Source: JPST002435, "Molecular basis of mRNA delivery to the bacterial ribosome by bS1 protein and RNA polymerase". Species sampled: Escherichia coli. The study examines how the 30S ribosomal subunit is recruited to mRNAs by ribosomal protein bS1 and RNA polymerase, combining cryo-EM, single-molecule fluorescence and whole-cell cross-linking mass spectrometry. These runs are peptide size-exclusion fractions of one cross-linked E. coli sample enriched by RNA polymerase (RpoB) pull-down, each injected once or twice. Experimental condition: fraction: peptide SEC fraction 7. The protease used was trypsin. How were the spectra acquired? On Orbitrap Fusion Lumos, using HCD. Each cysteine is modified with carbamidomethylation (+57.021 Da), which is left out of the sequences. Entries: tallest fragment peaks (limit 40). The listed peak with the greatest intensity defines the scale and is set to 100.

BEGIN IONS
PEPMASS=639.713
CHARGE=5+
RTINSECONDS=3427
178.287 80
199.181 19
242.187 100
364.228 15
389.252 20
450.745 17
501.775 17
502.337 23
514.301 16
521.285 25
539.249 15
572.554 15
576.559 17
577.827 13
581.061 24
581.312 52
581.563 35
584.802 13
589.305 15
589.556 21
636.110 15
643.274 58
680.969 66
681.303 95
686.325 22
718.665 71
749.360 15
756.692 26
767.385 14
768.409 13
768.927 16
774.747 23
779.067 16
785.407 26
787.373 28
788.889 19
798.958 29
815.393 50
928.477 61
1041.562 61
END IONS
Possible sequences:
1) SLLRDDDILILTADHGCDPTWTGTDHTR | fairly confident, 90%
Mods: only the fixed ones
Formula: C135H212N40O48S
Explained intensity: 46%
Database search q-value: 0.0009
Observed mass: 3193.529 Da
Residues the ladder does not order: S1-D7, T12-W21, G23-R28
Peak identities: 521.29 [b9^2] | 577.83 [b10^2] | 636.11 [precursor-H2O^5] | 643.27 [y17^3] | 680.97 [y18^3] | 681.30 [y18^3+i] | 686.33 [y6] | 718.67 [y19^3] | 768.93 [b14-H2O^2] | 787.37 [y7] | 815.39 [b7] | 928.48 [b8] | 1041.56 [b9]